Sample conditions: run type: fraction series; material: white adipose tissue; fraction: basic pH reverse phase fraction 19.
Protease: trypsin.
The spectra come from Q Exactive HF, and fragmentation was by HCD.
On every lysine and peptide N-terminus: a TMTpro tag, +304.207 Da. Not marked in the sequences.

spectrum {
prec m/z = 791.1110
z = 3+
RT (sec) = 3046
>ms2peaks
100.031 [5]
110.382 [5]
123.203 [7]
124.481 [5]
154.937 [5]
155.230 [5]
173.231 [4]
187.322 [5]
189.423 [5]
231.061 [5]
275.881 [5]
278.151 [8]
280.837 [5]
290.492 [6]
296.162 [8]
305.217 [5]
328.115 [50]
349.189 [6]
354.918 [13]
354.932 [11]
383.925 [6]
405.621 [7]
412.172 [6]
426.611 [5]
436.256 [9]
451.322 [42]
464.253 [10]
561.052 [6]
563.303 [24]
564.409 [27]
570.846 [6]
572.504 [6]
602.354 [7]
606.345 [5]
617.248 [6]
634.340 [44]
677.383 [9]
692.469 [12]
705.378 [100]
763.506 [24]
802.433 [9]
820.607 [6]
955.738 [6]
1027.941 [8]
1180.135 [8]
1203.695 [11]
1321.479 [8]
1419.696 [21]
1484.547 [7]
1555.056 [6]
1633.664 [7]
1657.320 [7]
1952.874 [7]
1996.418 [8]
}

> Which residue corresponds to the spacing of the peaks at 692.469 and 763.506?
A residue mass of 71.037, that of alanine (A), matches the observed gap of 71.037.

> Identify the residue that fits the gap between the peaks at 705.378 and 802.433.
The gap amounts to 97.055; the matching residue is proline (P) at residue mass 97.053.

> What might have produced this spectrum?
{"EEAAPPTPAPDDLAQLK": "99%"}

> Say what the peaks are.
int(DD) = 231.061 | int(PPT-H2O) = 278.151 | int(PPT) = 296.162 | cleaved tag = 305.217 | int(PDD) = 328.115 | y1 = 451.322 | int(PPTPA) = 464.253 | b2 = 563.303 | y2 = 564.409 | y8 2+ = 602.354 | a3 = 606.345 | b3 = 634.340 | a4 = 677.383 | y3 = 692.469 | b4 = 705.378 | y4 = 763.506 | b5 = 802.433 | y8 = 1203.695

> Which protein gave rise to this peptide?
Protein LYRIC (Mtdh, Q80WJ7), residues 90 to 106.